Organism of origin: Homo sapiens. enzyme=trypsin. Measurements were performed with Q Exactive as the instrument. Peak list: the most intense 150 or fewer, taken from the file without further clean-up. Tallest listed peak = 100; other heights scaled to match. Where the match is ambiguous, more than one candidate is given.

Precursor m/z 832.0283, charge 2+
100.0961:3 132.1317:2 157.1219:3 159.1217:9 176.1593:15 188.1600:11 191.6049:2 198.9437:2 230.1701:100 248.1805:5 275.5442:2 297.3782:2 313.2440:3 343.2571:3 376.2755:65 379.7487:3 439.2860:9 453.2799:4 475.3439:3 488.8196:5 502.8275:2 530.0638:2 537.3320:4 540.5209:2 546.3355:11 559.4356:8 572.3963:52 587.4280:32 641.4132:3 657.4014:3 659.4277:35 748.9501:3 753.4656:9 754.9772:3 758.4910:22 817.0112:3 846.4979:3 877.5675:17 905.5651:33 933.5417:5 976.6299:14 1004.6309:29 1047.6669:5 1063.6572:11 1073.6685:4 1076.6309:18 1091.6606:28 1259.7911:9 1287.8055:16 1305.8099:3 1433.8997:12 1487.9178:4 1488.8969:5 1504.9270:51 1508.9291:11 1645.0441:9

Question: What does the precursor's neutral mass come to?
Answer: Mass (neutral) 1662.042 Da, computed as (m/z − 1.00728) × 2.

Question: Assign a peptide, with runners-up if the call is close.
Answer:
1. (+229.16)-K(+229.16)GNFVSPVK(+229.16) (confident)

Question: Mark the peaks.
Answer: tag ion 230.1701, y1 376.2755, y5 2+ 379.7487, b4 2+ 453.2799, y2 475.3439, b6-H2O 2+ 537.3320, b6 2+ 546.3355, a1 559.4356, y3 572.3963, b1 587.4280, y4-H2O 641.4132, y4 659.4277, b3 758.4910, a4 877.5675, b4 905.5651, a5 976.6299, b5 1004.6309, y8 1076.6309, b6 1091.6606

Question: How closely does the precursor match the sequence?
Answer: Calculated m/z: 832.0291; error: -1.0 ppm.